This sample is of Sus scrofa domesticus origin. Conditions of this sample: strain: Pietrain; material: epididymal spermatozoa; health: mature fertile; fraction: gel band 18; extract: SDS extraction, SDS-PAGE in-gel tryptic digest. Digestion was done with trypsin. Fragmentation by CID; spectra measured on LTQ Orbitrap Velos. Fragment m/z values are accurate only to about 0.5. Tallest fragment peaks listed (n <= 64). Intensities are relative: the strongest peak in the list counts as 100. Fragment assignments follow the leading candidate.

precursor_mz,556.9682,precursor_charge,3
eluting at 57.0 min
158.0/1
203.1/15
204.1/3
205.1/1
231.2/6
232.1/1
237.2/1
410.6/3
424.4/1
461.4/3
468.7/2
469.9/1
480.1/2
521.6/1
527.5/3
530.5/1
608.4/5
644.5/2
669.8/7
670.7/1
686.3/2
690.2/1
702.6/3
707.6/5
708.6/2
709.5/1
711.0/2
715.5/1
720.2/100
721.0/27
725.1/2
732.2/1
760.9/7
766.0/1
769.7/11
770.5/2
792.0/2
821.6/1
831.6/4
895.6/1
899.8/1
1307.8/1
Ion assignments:
720.2 → y13++
203.1 → a2
769.7 → y14++
669.8 → y12++
231.2 → b2
608.4 → y5
707.6 → y6
831.6 → b8-H2O
461.4 → y4
468.7 → y8++
708.6 → y6 isotope
Leading candidate: MVTSTDVDIVFSKVK (very high, 99%)
Molecular formula: C74H125N17O24S
Calculated mass: 1667.8804 Da
Precursor mass error: +1.4 ppm
Explained intensity: 67%
Bonds covered: 7 of 14
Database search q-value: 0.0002
Taxon: Sus scrofa